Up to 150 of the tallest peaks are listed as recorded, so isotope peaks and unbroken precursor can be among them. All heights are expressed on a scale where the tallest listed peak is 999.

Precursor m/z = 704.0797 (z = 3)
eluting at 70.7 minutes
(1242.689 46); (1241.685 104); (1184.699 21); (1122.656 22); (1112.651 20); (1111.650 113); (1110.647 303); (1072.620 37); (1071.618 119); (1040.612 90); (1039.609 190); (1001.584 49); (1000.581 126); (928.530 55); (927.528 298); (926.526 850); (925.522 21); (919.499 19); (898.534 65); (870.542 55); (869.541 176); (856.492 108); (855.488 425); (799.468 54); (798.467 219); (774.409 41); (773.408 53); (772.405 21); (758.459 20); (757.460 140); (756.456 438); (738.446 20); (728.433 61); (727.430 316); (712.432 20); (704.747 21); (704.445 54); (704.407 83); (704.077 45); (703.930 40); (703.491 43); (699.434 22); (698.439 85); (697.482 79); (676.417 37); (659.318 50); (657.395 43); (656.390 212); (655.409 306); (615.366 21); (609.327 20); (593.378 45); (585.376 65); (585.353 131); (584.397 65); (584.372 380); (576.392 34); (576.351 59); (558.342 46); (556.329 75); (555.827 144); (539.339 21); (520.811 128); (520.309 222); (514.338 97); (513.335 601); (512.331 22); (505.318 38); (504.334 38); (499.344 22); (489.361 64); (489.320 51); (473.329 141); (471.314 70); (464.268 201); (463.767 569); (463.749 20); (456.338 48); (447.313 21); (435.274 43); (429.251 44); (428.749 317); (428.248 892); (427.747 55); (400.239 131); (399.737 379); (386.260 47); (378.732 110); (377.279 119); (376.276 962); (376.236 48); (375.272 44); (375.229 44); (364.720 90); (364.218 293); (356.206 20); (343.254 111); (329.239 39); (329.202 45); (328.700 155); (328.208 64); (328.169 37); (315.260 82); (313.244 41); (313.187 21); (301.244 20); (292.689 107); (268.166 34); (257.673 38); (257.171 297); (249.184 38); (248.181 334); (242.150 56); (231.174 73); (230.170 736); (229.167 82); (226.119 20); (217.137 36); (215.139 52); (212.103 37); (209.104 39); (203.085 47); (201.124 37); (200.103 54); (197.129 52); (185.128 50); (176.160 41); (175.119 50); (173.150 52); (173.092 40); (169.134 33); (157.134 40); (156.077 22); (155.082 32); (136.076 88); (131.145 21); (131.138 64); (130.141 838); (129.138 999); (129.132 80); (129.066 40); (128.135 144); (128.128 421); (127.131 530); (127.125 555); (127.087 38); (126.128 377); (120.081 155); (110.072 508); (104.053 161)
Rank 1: (+229.16)-LQNAAAGALAMLTAAHK(+229.16) 99%
Mods: a TMT 6/10/11-plex tag on the N-terminus and a TMT 6/10/11-plex tag on K17
Formula: C87[13C]8H162N24[15N]2O25S
Calculated monoisotopic mass: 2109.2134 Da
Mass error: +1.8 ppm
Intensity explained: 69%
Precursor neutral mass: 2109.217 Da
Order taken from the database: none
Assigned peaks:
104.05: immonium M
110.07: immonium H
126.13: reporter ion
127.13: reporter ion
127.13: reporter ion
128.13: reporter ion
128.14: reporter ion
129.07: int. AG
129.13: reporter ion
129.14: reporter ion
130.14: reporter ion
131.14: reporter ion
131.15: reporter ion
155.08: int. TA-H2O
157.13: int. AL-CO
173.09: int. TA
185.13: int. AL
197.13: int. LT-H2O
200.10: int. AAG
203.09: int. AM
209.10: int. AH
215.14: int. LT
230.17: tag ion
231.17: tag ion isotope
242.15: int. GAL
257.17: y2++
257.67: y2++ isotope
292.69: y3++
313.19: int. AGAL
315.26: a1
328.21: y4++
343.25: b1
376.28: y1
377.28: y1 isotope
378.73: y5++
429.25: int. LAML
435.27: y6++
471.31: b2
513.34: y2
514.34: y2 isotope
584.37: y3
585.35: b3
585.38: y3 isotope
655.41: y4
656.39: b4
657.40: b4 isotope
699.43: a5
704.08: precursor+++
704.41: precursor+++ isotope
704.75: precursor+++ 2nd isotope
727.43: b5
728.43: b5 isotope
738.45: y5-H2O
756.46: y5
757.46: y5 isotope
758.46: y5 2nd isotope
798.47: b6
799.47: b6 isotope
855.49: b7
856.49: b7 isotope
869.54: y6
870.54: y6 isotope
898.53: a8
926.53: b8
927.53: b8 isotope
928.53: b8 2nd isotope
1000.58: y7
1001.58: y7 isotope
1039.61: b9
1040.61: b9 isotope
1071.62: y8
1072.62: y8 isotope
1110.65: b10
1111.65: b10 isotope
1112.65: b10 2nd isotope
1184.70: y9
1241.69: b11
1242.69: b11 isotope

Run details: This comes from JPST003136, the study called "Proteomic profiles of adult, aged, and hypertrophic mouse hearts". Origin (species): Mus musculus. The proteins were cleaved with trypsin. Which instrument and fragmentation? Q Exactive and HCD.